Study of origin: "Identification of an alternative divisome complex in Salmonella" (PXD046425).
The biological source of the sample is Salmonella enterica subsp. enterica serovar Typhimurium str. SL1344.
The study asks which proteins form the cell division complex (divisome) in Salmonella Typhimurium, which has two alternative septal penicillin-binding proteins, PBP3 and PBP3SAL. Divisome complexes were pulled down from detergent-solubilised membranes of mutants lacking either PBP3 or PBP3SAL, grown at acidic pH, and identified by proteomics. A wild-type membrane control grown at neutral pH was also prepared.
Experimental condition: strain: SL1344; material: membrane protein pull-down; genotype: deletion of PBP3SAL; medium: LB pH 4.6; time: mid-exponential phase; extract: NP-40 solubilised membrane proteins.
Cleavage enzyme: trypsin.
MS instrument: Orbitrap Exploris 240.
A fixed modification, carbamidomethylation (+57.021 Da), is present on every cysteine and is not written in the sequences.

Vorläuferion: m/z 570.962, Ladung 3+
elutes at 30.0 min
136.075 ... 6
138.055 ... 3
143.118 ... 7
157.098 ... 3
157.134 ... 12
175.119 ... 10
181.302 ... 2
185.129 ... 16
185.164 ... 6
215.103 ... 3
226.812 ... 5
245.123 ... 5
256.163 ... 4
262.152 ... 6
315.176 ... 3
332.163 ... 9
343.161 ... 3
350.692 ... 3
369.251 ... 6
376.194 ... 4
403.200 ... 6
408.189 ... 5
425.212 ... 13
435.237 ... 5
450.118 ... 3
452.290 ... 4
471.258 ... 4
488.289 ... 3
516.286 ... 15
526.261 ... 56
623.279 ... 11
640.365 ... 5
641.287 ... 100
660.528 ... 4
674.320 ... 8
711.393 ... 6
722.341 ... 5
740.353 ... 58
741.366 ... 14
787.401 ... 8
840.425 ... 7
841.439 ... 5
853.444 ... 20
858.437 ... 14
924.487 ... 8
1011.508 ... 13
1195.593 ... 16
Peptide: LALAM[+15.9949]PSSALVDTYSR (confidence 0.99)
Modifications: oxidation on M5; Elemental formula: C74H123N19O25S; Calculated monoisotopic mass: 1709.8658 Da; Bond coverage: 12 of 15; Neutral mass: 1709.864 Da
Annotation:
136.075 → immonium Y
157.134 → a2
175.119 → y1
185.129 → b2
215.103 → int VD
245.123 → y2-NH3
256.163 → int ALA
262.152 → y2
332.163 → int LAM[+15.9949]
343.161 → int PSSA
369.251 → b4
403.200 → int ALAM[+15.9949]
408.189 → y3-NH3
425.212 → y3
488.289 → a5
516.286 → b5
526.261 → y4
623.279 → y5-H2O
641.287 → y5
722.341 → y6-H2O
740.353 → y6
787.401 → b8
840.425 → b9-H2O
853.444 → y7
858.437 → b9
924.487 → y8
1011.508 → y9
1195.593 → y11